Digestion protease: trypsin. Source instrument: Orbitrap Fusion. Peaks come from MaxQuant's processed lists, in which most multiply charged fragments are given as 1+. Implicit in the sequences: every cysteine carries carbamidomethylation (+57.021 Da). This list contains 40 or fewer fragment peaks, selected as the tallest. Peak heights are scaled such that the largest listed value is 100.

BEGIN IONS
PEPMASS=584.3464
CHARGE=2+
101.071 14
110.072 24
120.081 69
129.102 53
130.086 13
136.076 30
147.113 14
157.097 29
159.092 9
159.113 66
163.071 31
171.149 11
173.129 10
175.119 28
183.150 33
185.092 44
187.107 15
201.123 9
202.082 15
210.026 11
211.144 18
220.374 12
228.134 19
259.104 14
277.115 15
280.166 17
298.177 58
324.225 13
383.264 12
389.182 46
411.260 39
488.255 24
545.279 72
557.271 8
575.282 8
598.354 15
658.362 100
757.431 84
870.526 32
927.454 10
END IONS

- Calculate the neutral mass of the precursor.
  By the relation M = (m/z − 1.00728) × 2, M is 1166.678 Da.

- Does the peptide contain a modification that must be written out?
  Modifications to report: none.

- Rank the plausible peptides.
  1. SPILVIGAGANR (0.99)

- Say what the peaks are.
  - 658.362: y7+
- 757.431: y8+
- 545.279: y6+
- 298.177: b3+
- 185.092: b2+
- 411.260: b4+
- 183.150: PI-CO internal
- 157.097: a2+
- 175.119: y1+
- 488.255: y5+
- 211.144: PI internal
- 280.166: b3-H2O+
- 324.225: PIL internal
- 383.264: a4+

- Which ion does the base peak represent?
  That's y7+ at m/z 658.362, in other words the last 7 residues (IGAGANR), charge 1+.